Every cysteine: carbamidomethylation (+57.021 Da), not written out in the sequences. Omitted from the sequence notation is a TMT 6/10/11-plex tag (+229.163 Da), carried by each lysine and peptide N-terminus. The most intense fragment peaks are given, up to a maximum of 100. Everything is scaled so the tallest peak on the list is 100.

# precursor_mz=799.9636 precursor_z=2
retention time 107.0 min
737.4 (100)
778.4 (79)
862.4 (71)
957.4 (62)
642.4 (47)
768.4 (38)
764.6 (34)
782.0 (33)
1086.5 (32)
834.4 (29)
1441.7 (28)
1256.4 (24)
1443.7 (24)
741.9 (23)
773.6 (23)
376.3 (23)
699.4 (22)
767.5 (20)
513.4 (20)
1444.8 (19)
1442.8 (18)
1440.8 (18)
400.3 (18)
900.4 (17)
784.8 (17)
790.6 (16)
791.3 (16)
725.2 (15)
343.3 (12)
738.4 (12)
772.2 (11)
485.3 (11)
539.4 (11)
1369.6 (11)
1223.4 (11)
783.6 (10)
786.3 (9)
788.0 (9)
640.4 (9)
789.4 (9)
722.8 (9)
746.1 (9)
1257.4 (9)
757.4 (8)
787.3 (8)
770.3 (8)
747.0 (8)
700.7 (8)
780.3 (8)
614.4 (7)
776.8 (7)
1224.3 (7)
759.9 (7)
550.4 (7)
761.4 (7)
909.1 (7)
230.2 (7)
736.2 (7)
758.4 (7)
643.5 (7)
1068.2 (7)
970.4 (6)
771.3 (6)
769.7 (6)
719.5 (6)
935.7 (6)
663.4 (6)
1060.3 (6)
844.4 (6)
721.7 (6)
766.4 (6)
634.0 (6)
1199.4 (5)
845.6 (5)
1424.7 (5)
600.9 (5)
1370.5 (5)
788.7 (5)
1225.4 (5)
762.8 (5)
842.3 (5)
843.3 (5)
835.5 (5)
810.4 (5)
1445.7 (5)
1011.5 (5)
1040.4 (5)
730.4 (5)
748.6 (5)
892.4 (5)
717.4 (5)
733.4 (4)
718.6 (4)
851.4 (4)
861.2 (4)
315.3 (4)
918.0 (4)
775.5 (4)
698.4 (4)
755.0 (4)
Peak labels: 376.3 is y1 +K | 539.4 is y2 +Y | 640.4 is y3 +T | 737.4 is y4 +P | 900.4 is y5 +Y | 957.4 is y6 +G | 1086.5 is y7 +E | 343.3 is b1 +L | 400.3 is b2 +G | 513.4 is b3 +I | 642.4 is b4 +E | 699.4 is b5 +G | 862.4 is b6 +Y | 844.4 is b6-18 | 315.3 is a1 | 485.3 is a3 | 614.4 is a4 | 791.3 is precursor-18(2+) | 643.5 is b4+i | 738.4 is y4+i
Best candidate: LGIEGYPTYK
Estimated confidence: 99%
Lower-ranked matches: none in contention
Mods: only the fixed ones
Elemental formula: C70[13C]8H121N13[15N]2O20
Calculated mass: 1597.9121 Da
Share of listed intensity explained: 37%
Protein: BTB/POZ domain-containing protein 10 (BTBD10, Q9BSF8)
Location: 369-378
Species: Homo sapiens
Neutral mass: 1597.913 Da

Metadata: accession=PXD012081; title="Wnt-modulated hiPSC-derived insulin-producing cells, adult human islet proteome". Taxonomy: Homo sapiens. The sample: run type: fraction series; material: hiPSC-derived pancreatic endocrine cells and adult pancreatic islets (mixed in TMT pool); extract: basic pH reversed-phase peptide fraction. Proteins were subjected to digestion with trypsin. Instrument: Orbitrap Fusion, CID. Fragment m/z values are accurate only to about 0.5.